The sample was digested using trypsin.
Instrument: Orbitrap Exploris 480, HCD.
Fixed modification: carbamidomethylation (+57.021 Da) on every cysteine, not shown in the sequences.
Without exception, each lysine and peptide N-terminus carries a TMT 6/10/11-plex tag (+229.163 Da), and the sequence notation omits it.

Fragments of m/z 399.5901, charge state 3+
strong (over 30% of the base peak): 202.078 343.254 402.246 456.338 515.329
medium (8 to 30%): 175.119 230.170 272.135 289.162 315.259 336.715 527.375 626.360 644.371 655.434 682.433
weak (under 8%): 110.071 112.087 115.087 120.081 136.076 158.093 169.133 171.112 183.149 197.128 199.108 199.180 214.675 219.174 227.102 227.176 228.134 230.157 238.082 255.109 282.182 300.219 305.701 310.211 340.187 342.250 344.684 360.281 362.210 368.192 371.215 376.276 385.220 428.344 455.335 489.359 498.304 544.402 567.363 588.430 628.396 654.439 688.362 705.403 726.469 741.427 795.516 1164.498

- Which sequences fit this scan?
  LIPELLNR
Match confidence: 0.99
Not ruled out: -

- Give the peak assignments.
  * 456.338 = b2
* 343.254 = b1
* 402.246 = y3
* 515.329 = y4
* 682.433 = b4
* 230.170 = tag ion
* 289.162 = y2
* 644.371 = y5
* 315.259 = a1
* 175.119 = y1
* 626.360 = y5-18
* 272.135 = y2-17
* 428.344 = a2
* 227.102 = int. PE
* 199.108 = int. PE-28
* 654.439 = a4
* 741.427 = y6
* 199.180 = int. LL-28
* 385.220 = y3-17
* 362.210 = y6-18^2
* 158.093 = y1-17
* 498.304 = y4-17
* 371.215 = y6^2
* 228.134 = int. LN
* 340.187 = int. IPE
* 112.087 = immonium R-17
* 227.176 = int. LL
* 795.516 = b5

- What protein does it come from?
  Cation:proton antiporter (EG352_09050, A0A5R9PRF1, Chryseobacterium indologenes), residues 656 to 663; it is shared, with other genes numbering 5.

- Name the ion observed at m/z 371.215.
  Peak m/z 371.215 -> y6^2: the last 6 residues (PELLNR), charge 2+.

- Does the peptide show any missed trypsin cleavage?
  Count: 0.

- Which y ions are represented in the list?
  y1, y2, y3, y4, y5 and y6.